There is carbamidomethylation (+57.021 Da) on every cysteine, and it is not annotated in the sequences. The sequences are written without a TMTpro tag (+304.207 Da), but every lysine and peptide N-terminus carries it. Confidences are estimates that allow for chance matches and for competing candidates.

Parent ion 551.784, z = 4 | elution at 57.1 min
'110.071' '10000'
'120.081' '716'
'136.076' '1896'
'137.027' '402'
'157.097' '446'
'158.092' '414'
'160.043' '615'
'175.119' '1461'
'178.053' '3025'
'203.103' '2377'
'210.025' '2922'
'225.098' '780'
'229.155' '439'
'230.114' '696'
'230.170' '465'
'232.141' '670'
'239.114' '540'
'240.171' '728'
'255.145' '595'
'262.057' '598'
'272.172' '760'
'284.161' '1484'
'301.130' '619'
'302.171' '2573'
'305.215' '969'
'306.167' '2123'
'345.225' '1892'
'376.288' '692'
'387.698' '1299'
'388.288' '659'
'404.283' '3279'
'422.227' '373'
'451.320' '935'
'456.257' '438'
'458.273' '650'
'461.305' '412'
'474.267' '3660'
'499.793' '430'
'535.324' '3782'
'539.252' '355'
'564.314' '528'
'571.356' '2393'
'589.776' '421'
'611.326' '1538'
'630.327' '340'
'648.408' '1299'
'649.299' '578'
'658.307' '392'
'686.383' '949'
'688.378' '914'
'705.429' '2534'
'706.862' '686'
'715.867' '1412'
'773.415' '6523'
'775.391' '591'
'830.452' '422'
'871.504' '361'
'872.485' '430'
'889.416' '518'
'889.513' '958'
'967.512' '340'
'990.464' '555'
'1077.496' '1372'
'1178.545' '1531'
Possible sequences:
1) VMLGPSHTSTDYHELGR	very high
Calculated monoisotopic mass: 2203.1016 Da; Matched intensity: 58%; Backbone bonds with an ion: 15 of 16; Protein: Anion exchange protein 3 (Slc4a3, P16283); Taxon: Mus musculus
Peaks accounted for: 110.071 [immonium H]; 535.324 [b_2]; 474.267 [y_4]; 404.283 [b_1]; 705.429 [b_4]; 306.167 [y_5++]; 136.076 [immonium Y]; 345.225 [y_3]; 611.326 [y_5]; 1178.545 [y_10]; 175.119 [y_1]; 715.867 [b_11++]; 1077.496 [y_9]; 387.698 [y_6++]; 648.408 [b_3]; 305.215 [tag ion]; 889.513 [b_6]; 225.098 [SH internal]; 376.288 [a_1]; 706.862 [b_11-H2O++]; 232.141 [y_2]; 301.130 [YH internal]; 649.299 [y_11-H2O++]; 990.464 [y_8]; 239.114 [HT internal]; 564.314 [b_8++]; 889.416 [y_7]; 456.257 [y_4-H2O]; 589.776 [y_10++]; 158.092 [y_1-NH3]; 658.307 [y_11++]; 871.504 [b_6-H2O]; 539.252 [y_9++]

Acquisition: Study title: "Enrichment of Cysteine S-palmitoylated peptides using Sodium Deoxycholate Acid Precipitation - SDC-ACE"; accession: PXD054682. The study's record names Acyrthosiphon pisum and Mus musculus. Sample details: material: tissue membrane protein fraction (pooled TMT mix of six tissues); tmt channels: kidney, heart, brain, liver, brown adipose tissue, white adipose tissue (2 replicates each), tissue mixture; extract: SDC-ACE enriched de-palmitoylated peptides; method: TMTpro labelling, high pH RP fractionation, Orbitrap Exploris 480, HCD; fraction: high pH fraction 04. The protein sample was treated with trypsin for digestion. Fragmentation technique: HCD.